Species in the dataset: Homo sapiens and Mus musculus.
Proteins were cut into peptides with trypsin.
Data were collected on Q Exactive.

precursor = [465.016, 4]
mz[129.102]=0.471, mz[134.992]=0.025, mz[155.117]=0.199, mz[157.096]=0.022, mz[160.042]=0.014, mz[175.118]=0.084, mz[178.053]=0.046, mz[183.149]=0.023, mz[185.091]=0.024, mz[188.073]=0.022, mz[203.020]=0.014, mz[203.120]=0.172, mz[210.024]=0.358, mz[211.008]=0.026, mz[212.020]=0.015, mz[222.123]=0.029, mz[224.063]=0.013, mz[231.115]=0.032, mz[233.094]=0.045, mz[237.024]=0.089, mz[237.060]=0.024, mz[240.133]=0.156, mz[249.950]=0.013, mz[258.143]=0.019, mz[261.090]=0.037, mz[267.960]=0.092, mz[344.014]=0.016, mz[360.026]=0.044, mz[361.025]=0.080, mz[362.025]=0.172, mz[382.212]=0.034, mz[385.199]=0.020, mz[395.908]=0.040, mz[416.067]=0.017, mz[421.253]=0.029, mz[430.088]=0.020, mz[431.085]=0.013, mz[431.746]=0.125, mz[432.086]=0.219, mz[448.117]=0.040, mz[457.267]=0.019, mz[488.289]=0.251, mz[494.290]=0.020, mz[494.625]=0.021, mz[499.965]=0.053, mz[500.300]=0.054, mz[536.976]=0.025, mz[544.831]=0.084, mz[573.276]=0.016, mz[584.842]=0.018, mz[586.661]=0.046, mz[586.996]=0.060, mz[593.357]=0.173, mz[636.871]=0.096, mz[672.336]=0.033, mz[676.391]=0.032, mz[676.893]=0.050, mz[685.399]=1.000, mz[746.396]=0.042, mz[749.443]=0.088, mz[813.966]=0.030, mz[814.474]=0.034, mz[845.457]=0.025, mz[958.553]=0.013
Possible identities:
  VMEKPSPLLVGREFVR: 99%
PTMs: none
Theoretical neutral mass: 1856.0342 Da
Explained intensity: 67%
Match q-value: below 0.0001
Labelled peaks:
  685.399 y12²⁺
  129.102 int VG-CO
  488.289 y8²⁺
  593.357 y10²⁺
  203.120 a2
  240.133 int EK-H2O
  431.746 y7²⁺
  636.871 y11²⁺
  749.443 y13²⁺
  175.118 y1
  544.831 y9²⁺
  586.996 y15³⁺ 13C
  500.300 y13³⁺ 13C
  499.965 y13³⁺
  676.893 y12-H2O²⁺ 13C
  586.661 y15³⁺
  233.094 int ME-CO
  746.396 y6-NH3
  395.908 y10³⁺
  261.090 int ME
  814.474 y14²⁺ 13C
  382.212 y6²⁺
  672.336 b6
  231.115 b2
  676.391 y12-H2O²⁺
  813.966 y14²⁺
  421.253 y3
  845.457 y7-NH3
  185.091 int PS
  157.096 int VG
  385.199 b7²⁺
  457.267 y12³⁺
  258.143 int EK
  584.842 y10-NH3²⁺